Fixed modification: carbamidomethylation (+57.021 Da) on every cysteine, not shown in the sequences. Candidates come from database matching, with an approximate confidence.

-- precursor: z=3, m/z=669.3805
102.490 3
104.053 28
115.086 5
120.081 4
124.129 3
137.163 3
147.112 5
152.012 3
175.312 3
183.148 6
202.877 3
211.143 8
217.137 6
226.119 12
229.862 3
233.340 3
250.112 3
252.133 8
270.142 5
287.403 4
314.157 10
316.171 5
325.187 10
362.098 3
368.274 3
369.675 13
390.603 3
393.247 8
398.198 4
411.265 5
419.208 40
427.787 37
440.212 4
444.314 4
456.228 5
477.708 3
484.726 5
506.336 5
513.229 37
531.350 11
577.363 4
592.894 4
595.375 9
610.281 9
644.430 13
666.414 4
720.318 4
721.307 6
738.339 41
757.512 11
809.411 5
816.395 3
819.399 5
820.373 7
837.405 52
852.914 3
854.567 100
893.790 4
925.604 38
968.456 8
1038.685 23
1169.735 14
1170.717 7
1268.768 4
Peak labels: Imm-M at 104.05 | y(1) at 147.11 | int PL-CO at 183.15 | int PL at 211.14 | int PQ at 226.12 | b(2)-H2O at 252.13 | b(2) at 270.14 | int PQV at 325.19 | b(3) at 398.20 | y(8)²⁺ at 427.79 | int DPQV at 440.21 | y(4) at 444.31 | int PQVM at 456.23 | b(4) at 513.23 | y(5) at 531.35 | int PLISIA at 595.38 | b(5) at 610.28 | y(6) at 644.43 | b(6)-H2O at 720.32 | b(6)-NH3 at 721.31 | b(6) at 738.34 | y(7) at 757.51 | a(7) at 809.41 | b(7)-H2O at 819.40 | b(7)-NH3 at 820.37 | b(7) at 837.41 | y(8) at 854.57 | y(9) at 925.60 | b(8) at 968.46 | y(10) at 1038.69 | y(11) at 1169.74
Top hit: [Acetyl]-INQDPQVMLAPLISIALK
Conf.: high
PTMs: acetylation on the N-terminus; Elemental formula: C91H156N22O26S; Theoretical neutral mass: 2005.1282 Da; Precursor mass error: -4.2 ppm; Intensity explained: 74%; Cleavages seen: 14 of 17; Protein's organism: Homo sapiens; Measured neutral mass: 2005.120 Da

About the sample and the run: The biological source of the sample is Homo sapiens. The peptides come from proteins digested with trypsin. Fragmentation type: HCD.